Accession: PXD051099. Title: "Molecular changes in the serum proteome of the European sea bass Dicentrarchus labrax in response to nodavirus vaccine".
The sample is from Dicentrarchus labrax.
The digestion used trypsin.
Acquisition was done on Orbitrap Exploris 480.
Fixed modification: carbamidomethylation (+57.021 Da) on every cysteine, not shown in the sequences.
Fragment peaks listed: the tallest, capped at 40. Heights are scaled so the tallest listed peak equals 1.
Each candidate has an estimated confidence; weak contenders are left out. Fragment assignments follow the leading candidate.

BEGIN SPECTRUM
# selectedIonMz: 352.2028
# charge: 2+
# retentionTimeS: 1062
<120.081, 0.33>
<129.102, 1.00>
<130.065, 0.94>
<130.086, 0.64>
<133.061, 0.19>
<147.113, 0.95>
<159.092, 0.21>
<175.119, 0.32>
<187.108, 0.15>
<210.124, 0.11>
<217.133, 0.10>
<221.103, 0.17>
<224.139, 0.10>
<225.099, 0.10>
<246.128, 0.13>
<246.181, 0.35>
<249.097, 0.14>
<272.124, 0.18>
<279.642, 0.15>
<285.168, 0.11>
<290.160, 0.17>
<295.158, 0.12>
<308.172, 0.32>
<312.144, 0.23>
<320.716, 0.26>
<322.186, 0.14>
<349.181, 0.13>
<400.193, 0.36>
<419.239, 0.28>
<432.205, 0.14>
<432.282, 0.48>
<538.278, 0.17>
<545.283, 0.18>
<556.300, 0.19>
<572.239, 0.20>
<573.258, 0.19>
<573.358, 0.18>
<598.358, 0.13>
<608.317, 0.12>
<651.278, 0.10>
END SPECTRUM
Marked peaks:
* 129.102 = y1-H2O
* 130.086 = y1-NH3
* 147.113 = y1
* 246.181 = y2
* 272.124 = b3
* 295.158 = y6-NH3++
* 432.282 = y4
Peptide call: PSSSVVK
Confidence: 0.75
Next best: none found